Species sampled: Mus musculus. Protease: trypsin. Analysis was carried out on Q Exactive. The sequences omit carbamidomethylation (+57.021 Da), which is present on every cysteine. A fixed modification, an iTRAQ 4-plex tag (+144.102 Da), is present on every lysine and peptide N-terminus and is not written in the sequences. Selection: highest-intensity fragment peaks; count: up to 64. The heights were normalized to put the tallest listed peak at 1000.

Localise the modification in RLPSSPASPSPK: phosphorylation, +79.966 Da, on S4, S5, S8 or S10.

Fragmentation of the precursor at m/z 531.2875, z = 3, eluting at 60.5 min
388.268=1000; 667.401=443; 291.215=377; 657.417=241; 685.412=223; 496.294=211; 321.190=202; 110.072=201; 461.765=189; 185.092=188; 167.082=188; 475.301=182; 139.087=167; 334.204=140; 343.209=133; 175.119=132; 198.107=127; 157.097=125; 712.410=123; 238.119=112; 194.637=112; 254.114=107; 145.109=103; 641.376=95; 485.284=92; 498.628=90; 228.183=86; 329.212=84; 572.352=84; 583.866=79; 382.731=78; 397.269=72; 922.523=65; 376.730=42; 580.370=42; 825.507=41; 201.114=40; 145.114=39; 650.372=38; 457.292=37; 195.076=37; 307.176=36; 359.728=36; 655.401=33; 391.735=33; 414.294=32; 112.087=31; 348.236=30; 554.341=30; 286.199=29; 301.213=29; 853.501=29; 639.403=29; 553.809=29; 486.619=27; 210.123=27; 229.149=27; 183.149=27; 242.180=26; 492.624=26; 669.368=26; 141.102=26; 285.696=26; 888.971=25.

Position of the modification: S8. Written out: RLPSSPAS(+79.97)PSPK. There is a fit between y(3)+ at 475.301 and y(4)+ at 572.352 and S8, and none between y(3)+ at 475.301 and y(4)+ at 572.352 and S10. The assignment to S8 agrees with b(5)++ at 343.209, b(6)++ at 391.735 and b(5)+ at 685.412, while the assignment to S5 does not. For b(5)++ at 343.209, b(6)++ at 391.735 and b(5)+ at 685.412, S8 gives a match and placement on S4 gives none.

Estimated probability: 99%
Ions assigned: 291.215: y(1)+, 388.268: y(2)+, 194.637: y(2)++, 475.301: y(3)+, 572.352: y(4)+, 301.213: b(1)+, 414.294: b(2)+, 685.412: b(5)+, 343.209: b(5)++, 391.735: b(6)++, 853.501: b(7)+, 457.292: y(3)-H2O+, 229.149: y(3)-H2O++, 554.341: y(4)-H2O+, 641.376: y(5)-H3PO4+, 321.190: y(5)-H3PO4++, 712.410: y(6)-H3PO4+, 397.269: b(2)-NH3+, 580.370: b(4)-H2O+, 667.401: b(5)-H2O+, 334.204: b(5)-H2O++, 382.731: b(6)-H2O++, 922.523: b(8)-H3PO4+, 461.765: b(8)-H3PO4++, 553.809: b(10)-H3PO4++, 657.417: a(5)+, 825.507: a(7)+, 498.628: prec-H3PO4+++, 157.097: int(PS-CO), 167.082: int(PS-H2O), 185.092: int(PS), 112.087: imm(R-NH3), 145.109: tag ion